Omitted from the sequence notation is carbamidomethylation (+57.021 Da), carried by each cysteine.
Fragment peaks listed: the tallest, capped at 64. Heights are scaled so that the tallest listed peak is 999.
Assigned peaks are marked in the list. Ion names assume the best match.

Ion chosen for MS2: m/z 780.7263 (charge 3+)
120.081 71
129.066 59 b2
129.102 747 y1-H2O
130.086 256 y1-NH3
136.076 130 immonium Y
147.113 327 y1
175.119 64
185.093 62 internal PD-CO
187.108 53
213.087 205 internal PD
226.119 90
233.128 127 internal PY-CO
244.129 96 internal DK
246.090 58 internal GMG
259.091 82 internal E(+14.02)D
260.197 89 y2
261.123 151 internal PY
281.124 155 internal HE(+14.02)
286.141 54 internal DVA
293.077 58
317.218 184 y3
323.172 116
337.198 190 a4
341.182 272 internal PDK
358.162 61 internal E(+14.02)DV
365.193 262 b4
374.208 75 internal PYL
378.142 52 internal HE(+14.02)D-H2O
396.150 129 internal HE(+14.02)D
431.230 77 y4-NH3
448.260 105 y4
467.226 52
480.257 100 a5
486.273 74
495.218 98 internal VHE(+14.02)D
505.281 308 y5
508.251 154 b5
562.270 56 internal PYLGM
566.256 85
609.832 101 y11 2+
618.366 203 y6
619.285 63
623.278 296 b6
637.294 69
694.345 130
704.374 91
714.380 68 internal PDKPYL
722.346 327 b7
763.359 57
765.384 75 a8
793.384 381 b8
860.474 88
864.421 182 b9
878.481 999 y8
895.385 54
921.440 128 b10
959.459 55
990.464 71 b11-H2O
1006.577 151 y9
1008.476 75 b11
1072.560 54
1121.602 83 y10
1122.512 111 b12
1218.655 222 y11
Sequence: AGVHE(+14.02)DVAAGSNPDKPYLGMGLK
Conf.: 90%
Other possibilities: n/a
PTMs: methylation on E5
Cleavages seen: 19 of 22
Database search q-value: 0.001
Taxon: Treponema denticola
Order not shown by the fragments: A1-G2, V3-H4, P16-Y17

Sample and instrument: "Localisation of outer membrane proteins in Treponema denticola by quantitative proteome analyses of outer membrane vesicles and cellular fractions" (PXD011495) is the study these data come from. In terms of species, the sample is from Treponema denticola ATCC 35405. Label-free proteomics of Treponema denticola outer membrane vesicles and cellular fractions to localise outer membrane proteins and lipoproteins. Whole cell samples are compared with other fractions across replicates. Sample conditions: strain: ATCC 35405. Proteolysis was carried out with trypsin. MS instrument: Q Exactive.